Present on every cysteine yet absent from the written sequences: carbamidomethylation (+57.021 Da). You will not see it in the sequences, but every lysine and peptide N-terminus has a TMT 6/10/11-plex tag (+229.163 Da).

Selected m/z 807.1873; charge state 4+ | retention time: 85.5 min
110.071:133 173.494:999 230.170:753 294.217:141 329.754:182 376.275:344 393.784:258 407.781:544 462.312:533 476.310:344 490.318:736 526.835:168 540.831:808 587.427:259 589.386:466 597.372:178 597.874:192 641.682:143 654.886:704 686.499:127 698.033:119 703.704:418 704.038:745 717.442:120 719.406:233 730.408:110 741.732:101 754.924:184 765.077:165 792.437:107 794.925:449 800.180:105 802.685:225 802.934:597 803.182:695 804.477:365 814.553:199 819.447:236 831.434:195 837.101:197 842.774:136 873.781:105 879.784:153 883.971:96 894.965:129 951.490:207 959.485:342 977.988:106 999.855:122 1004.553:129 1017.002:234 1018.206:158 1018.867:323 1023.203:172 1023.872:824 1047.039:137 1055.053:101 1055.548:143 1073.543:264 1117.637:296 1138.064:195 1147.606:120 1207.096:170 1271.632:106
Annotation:
imm H	110.071
intact tag	230.170
b_1++	294.217
y_1	376.275
b_3++	407.781
b_4++	476.310
y_2	490.318
b_5++	540.831
b_1	587.427
y_3	589.386
b_6++	597.372
b_6++ M+1	597.874
b_12+++	641.682
b_7++	654.886
b_2	686.499
b_14+++	703.704
b_14+++ M+1	704.038
y_4	717.442
b_8++	719.406
y_11++	730.408
b_9++	754.924
b_16+++	765.077
y_12++	794.925
precursor-H2O++++	802.685
precursor-NH3++++	802.934
precursor-NH3++++ M+1	803.182
y_5	804.477
b_3	814.553
b_10++	819.447
b_18+++	837.101
b_19+++	879.784
b_11++	883.971
y_14++	894.965
y_15++	959.485
y_7	1004.553
y_16++	1017.002
b_14++	1055.053
b_14++ M+1	1055.548
y_17++	1073.543
y_8	1117.637
y_18++	1138.064
Potential peptides: {"KVQHELDEAEERADIAESQVNK": 0.99}
Modified residues: only the fixed ones | Molecular formula: C129[13C]12H232N35[15N]3O47 | Calculated mass: 3224.7246 Da | Intensity explained: 70% | Bond coverage: 20 of 21 | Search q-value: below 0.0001

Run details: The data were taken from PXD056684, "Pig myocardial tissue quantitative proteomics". The sample derives from Sus scrofa domesticus. Recorded for this sample: strain: Large White; material: myocardial tissue. Digestion: trypsin. Data were collected with HCD fragmentation on Orbitrap Fusion.